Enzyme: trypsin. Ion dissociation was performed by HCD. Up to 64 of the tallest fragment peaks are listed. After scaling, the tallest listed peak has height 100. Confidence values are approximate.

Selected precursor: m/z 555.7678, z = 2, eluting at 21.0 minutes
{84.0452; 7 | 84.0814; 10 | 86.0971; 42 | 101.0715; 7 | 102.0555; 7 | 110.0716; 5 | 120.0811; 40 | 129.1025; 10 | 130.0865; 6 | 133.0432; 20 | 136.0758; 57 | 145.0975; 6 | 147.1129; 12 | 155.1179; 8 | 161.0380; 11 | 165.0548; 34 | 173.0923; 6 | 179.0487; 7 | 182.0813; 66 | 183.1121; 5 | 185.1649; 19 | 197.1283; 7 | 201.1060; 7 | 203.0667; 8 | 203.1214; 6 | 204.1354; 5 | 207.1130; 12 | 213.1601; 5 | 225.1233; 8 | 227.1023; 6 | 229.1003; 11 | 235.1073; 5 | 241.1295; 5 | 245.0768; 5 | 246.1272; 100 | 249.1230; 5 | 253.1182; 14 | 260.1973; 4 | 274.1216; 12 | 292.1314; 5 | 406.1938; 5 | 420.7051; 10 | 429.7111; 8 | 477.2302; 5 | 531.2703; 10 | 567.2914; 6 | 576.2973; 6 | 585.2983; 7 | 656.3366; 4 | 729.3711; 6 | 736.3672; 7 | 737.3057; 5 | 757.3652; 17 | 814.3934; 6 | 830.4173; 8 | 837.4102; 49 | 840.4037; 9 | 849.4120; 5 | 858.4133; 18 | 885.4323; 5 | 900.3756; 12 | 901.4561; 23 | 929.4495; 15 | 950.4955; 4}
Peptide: C(cam)LTSTEIMR (0.90)
Error: +0.1 ppm
Bonds covered: 3 of 8
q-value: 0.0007
Peak annotations: 246.13 is a2+; 837.41 is y7+; 86.10 is imm L/I; 133.04 is a1+; 274.12 is b2+; 736.37 is y6+; 84.05 is imm E-H2O; 102.06 is imm E; 950.50 is y8+